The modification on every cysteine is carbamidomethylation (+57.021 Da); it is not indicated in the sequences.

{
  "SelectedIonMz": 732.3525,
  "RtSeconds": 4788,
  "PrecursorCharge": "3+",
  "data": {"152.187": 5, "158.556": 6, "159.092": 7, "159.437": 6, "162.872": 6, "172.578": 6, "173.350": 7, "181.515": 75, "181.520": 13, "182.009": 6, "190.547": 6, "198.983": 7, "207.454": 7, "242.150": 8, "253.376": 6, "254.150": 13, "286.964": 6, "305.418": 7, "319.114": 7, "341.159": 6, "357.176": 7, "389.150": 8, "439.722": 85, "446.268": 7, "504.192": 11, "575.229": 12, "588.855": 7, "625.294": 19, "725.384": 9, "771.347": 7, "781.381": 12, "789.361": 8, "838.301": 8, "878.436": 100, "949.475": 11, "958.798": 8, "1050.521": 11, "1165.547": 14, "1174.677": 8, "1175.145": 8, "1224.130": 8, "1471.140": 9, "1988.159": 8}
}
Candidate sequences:
1. ADMWATIQLDTAPGVFESSR (prob. 0.90)
Molecular formula: C96H147N25O32S
Theoretical neutral mass: 2194.0365 Da
Error: -0.4 ppm
Explained intensity: 55%
Cleavages seen: 9 of 19
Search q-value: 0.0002
Stretches of unproven order: A1-W4, T6-I7, Q8-L9, G14-V15, F16-R20
Labelled peaks:
mz,ion
625.294,y5+
781.381,y7+
878.436,y8+
439.722,y8++
949.475,y9+
1050.521,y10+
1165.547,y11+
504.192,b4+
575.229,b5+
789.361,b7+
771.347,b7-H2O+
242.150,int(IQ)
254.150,int(PGV)
357.176,int(QLD)
159.092,Imm-W

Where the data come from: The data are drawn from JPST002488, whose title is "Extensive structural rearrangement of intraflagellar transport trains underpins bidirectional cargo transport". Organism: Chlamydomonas reinhardtii. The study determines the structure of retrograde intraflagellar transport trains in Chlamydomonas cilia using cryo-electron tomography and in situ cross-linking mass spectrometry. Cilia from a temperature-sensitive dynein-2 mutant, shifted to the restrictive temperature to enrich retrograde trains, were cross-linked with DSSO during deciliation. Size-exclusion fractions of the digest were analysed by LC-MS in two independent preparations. The enzyme used for digestion was trypsin. For these measurements the instrument was Orbitrap Eclipse.